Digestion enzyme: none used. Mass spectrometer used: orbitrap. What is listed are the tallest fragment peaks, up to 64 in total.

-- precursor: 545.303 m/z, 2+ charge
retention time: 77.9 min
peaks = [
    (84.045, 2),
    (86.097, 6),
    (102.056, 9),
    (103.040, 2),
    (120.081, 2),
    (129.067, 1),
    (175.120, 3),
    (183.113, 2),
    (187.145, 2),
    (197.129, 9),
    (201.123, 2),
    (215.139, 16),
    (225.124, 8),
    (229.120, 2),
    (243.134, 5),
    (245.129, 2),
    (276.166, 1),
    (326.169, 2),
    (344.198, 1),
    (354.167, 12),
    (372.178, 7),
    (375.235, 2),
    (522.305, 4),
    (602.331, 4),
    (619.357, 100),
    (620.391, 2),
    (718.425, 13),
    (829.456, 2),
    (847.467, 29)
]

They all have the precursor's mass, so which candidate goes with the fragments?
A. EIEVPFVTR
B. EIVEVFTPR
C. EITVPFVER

Result: A, EIEVPFVTR. Matching the b and y ions to the spectrum gives 9 for A, 4 for B and 3 for C.

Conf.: 99%
Identified fragments: {"175.120": "y1 +R", "276.166": "y2 +T", "375.235": "y3 +V", "522.305": "y4 +F", "619.357": "y5 +P", "718.425": "y6 +V", "847.467": "y7 +E", "243.134": "b2 +EI", "372.178": "b3 +E", "602.331": "y5-17", "829.456": "y7-18", "225.124": "b2-18", "354.167": "b3-18", "102.056": "a1", "215.139": "a2", "183.113": "VT-18 internal", "197.129": "VP internal", "201.123": "VT internal", "229.120": "EV internal", "245.129": "PF internal", "326.169": "EVP internal", "344.198": "VPF internal", "84.045": "E-18 immonium", "86.097": "L/I immonium", "120.081": "F immonium"}